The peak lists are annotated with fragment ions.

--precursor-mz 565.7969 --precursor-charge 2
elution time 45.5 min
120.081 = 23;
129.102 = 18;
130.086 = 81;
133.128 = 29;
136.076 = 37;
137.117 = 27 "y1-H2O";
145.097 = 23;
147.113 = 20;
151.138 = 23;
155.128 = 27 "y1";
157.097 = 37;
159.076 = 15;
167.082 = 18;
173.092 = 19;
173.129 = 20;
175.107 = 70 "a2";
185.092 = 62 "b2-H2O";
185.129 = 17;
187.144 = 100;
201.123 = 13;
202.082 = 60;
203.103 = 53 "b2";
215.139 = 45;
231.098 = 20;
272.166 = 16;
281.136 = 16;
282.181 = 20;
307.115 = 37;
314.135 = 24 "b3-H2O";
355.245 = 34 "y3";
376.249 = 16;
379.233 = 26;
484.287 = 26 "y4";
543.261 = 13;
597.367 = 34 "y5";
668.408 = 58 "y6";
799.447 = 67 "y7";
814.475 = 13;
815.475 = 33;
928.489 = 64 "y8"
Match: TTEMALESLK[Label:13C(6)15N(2)] [confident]
Mods: a heavy SILAC label on K10 | Chemical formula: C41[13C]6H83N9[15N]2O18S | Cleavages seen: 7 of 9 | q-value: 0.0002 | Protein: Centrosomal protein of 152 kDa (CEP152, O94986) | Location: 331-340 | Observed mass: 1129.579 Da | Order not fixed by the main ion series: S8-L9

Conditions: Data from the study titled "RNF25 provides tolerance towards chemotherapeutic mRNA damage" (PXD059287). Sample: Homo sapiens. Experimental condition: strain: HAP1; material: cells; dose: 5 µM; time: 4 hours; extract: diGly (ubiquitin remnant) peptide enrichment. Cleavage enzyme: trypsin. MS2 spectra: HCD, acquired on Q Exactive Plus.